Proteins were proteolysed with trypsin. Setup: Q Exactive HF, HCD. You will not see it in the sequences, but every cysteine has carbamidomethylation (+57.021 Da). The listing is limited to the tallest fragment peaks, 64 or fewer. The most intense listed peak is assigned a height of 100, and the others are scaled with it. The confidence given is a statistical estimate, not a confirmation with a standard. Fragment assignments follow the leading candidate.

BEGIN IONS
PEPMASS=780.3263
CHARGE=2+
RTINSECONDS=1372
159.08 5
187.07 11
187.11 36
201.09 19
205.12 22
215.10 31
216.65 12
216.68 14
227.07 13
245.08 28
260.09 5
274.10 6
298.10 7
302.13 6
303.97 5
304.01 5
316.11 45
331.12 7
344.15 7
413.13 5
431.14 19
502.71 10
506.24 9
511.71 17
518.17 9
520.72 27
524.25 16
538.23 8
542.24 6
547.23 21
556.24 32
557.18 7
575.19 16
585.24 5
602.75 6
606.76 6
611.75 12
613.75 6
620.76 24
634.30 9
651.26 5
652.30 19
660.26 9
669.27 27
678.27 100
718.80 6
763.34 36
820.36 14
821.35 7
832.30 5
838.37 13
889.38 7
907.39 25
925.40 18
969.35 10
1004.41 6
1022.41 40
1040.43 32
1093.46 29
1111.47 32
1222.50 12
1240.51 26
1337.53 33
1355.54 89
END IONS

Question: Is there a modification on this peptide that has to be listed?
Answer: Nope.

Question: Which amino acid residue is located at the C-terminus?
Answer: S, that is, serine.

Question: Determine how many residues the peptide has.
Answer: Its length is 15 residues.

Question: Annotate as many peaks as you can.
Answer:
- 205.12: y2
- 187.07: b2
- 274.10: b3
- 524.25: b5
- 652.30: b6
- 838.37: b8
- 925.40: b9
- 1040.43: b10
- 520.72: b10 2+
- 1111.47: b11
- 556.24: b11 2+
- 1240.51: b12
- 620.76: b12 2+
- 1355.54: b13
- 678.27: b13 2+
- 187.11: y2-H2O
- 302.13: y3-H2O
- 506.24: b5-H2O
- 634.30: b6-H2O
- 763.34: b7-H2O
- 820.36: b8-H2O
- 907.39: b9-H2O
- 1022.41: b10-H2O
- 511.71: b10-H2O 2+
- 1093.46: b11-H2O
- 547.23: b11-H2O 2+
- 1222.50: b12-H2O
- 611.75: b12-H2O 2+
- 1337.53: b13-H2O
- 669.27: b13-H2O 2+
- 718.80: b14-H2O 2+
- 159.08: a2
- 201.09: int AE
- 215.10: int DV
- 227.07: int ED-H2O
- 245.08: int ED
- 260.09: int GSD
- 298.10: int DAE-H2O
- 316.11: int DAE
- 331.12: int GSDA
- 344.15: int EDV
- 431.14: int DAED

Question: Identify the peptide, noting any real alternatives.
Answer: EGSLHQEGSDAEDVS
Chance of being right: 0.99

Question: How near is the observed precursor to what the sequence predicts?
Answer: Since the calculated m/z is 780.3264, the error works out to -0.2 ppm.